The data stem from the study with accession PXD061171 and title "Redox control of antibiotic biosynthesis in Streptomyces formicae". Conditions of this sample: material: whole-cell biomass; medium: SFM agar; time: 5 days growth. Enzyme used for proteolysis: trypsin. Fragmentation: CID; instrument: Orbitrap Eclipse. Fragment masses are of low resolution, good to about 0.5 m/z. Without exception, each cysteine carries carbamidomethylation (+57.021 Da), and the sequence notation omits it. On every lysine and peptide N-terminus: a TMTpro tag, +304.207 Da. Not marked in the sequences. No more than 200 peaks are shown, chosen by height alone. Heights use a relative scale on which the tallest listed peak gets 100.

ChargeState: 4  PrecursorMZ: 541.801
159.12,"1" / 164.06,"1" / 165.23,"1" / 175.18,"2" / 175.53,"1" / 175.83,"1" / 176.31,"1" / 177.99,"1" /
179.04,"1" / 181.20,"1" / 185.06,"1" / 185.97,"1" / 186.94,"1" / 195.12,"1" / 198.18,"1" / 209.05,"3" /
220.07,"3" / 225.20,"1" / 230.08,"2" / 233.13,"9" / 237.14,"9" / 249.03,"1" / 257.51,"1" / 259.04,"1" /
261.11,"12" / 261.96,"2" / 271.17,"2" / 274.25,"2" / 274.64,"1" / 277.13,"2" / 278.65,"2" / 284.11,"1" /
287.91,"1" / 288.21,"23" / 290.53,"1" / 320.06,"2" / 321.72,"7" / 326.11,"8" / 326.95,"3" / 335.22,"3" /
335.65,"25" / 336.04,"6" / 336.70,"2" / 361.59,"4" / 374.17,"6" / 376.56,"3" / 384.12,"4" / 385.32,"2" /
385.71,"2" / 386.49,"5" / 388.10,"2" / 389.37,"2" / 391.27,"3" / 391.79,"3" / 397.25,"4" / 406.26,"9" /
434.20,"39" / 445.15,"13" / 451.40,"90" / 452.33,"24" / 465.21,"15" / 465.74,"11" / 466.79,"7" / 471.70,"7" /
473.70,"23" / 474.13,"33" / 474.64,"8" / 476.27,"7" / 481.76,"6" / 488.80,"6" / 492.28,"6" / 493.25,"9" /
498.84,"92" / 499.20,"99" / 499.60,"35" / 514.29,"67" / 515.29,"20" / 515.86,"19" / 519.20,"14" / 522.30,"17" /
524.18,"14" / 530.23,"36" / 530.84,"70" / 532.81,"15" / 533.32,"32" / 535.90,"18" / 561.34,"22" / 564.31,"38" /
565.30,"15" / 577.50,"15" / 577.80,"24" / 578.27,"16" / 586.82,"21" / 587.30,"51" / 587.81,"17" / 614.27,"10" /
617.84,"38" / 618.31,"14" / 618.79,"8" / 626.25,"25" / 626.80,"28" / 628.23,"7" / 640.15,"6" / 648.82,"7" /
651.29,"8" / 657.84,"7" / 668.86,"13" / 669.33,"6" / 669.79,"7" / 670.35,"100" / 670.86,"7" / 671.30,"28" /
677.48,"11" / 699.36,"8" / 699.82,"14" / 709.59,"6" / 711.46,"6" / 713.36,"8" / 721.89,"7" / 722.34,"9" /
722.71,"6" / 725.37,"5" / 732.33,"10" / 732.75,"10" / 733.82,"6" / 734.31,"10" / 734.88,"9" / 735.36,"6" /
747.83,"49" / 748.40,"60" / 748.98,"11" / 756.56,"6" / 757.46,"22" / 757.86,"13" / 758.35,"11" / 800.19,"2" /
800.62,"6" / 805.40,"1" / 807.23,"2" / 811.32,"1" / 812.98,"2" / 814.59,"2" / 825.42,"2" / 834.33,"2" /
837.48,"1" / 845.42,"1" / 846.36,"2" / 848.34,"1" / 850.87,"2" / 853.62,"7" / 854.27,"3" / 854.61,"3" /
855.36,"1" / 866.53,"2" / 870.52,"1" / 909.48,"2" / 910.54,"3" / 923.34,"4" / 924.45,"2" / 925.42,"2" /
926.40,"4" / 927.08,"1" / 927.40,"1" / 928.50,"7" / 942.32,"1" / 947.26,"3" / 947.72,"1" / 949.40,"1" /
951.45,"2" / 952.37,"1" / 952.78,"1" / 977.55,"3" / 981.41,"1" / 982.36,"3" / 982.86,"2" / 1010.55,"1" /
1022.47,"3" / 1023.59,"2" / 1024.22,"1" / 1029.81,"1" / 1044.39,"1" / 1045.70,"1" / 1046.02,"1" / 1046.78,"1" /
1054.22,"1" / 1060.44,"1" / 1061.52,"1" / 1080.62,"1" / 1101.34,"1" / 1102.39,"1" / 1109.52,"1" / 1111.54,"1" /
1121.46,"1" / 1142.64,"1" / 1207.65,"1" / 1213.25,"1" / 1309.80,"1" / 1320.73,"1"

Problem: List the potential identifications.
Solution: EVHPYLVATQAHPELR (0.99)

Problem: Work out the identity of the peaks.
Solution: 288.21: y2, 514.29: y4, 651.29: y5, 722.34: y6, 951.45: y8, 476.27: y8^2+, 1022.47: y9, 561.34: y10^2+, 617.84: y11^2+, 699.82: y12^2+, 747.83: y13^2+, 499.20: y13^3+, 434.20: b1, 533.32: b2, 670.35: b3, 465.74: b5^2+, 522.30: b6^2+, 657.84: b9^2+, 721.89: b10^2+, 757.46: b11^2+, 406.26: a1, 952.37: y8 iso1, 1023.59: y9 iso1